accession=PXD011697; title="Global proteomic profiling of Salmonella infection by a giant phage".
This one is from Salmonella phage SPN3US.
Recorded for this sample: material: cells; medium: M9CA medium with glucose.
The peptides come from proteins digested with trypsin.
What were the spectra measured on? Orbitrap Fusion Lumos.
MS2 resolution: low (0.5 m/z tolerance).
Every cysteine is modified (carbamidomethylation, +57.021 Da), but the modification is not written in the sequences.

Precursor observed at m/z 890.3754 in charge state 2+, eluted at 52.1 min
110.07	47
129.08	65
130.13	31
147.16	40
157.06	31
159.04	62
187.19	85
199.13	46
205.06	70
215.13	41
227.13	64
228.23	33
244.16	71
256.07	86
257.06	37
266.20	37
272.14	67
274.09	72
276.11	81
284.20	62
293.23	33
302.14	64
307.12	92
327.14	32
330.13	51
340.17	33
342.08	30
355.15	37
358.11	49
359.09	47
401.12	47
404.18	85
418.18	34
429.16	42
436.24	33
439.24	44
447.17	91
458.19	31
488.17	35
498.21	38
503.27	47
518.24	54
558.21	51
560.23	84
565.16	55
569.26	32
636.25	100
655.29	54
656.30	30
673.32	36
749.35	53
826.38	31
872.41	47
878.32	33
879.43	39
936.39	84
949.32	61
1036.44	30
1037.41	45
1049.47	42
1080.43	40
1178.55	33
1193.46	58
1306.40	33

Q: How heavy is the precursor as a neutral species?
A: With 1.00728 as the proton mass, (m/z − 1.00728) × 2 = 1778.736 Da.

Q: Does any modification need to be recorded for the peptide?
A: None to report.

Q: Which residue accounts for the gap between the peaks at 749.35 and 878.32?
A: The peaks are 128.97 apart, matching glutamate (E) with residue mass 129.04.

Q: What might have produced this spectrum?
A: SGVDDPEMAEIAEECK
Probability: 0.99
Other possibilities: nothing close

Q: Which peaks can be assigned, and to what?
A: y5 at 636.25, y2 at 307.12, b3 at 244.16, y1-18 at 129.08, y8 at 949.32, y4 at 565.16, y6 at 749.35, y9 at 1080.43, y1 at 147.16, y11 at 1306.40, y7 at 878.32, y3 at 436.24

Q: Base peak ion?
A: The peak at m/z 636.25 is assigned to y5, which represents the last 5 residues (AEECK), charge 1+.

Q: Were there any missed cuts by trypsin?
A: It has none.

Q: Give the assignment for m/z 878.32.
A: The peak at m/z 878.32 is the ion y7, which here means the last 7 residues (EIAEECK), charge 1+.

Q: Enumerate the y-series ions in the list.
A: y1, y2, y3, y4, y5, y6, y7, y8, y9 and y11.